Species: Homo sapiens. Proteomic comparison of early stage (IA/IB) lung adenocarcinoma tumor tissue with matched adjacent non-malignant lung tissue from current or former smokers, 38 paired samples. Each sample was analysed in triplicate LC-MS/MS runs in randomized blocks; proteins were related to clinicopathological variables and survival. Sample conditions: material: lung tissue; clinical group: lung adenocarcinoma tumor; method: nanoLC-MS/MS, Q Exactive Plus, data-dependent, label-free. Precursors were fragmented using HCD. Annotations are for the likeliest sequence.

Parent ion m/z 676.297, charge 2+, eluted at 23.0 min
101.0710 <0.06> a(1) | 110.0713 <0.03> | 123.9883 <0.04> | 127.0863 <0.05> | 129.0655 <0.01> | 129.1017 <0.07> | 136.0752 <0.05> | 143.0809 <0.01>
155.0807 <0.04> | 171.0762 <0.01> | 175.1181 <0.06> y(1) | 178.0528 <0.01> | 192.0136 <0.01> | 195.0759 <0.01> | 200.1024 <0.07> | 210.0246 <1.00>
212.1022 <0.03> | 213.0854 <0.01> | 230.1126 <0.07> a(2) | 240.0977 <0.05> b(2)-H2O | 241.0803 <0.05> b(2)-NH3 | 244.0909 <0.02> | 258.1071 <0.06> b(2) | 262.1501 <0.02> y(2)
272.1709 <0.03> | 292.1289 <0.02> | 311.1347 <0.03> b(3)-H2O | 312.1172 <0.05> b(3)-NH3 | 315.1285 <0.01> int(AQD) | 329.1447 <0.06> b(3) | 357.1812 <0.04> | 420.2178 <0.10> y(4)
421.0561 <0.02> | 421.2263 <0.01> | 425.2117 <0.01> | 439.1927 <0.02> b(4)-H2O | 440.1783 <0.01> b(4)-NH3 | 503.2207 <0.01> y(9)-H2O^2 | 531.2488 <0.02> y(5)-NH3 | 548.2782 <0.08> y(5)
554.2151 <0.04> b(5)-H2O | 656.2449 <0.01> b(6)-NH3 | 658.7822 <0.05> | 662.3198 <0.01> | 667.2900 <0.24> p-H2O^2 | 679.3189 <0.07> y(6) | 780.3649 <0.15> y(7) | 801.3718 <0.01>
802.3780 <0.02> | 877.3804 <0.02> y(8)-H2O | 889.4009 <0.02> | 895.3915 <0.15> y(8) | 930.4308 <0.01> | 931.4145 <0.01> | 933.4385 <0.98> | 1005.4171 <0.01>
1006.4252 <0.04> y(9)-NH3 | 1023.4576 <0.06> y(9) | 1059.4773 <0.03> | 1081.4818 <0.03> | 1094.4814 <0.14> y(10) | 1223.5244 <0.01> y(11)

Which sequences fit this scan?
QEAQDTMQGTSR
ID confidence: 99%

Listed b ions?
b2 and b3.

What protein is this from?
Laminin subunit beta-3 (LAMB3, Q13751), residues 995 to 1006.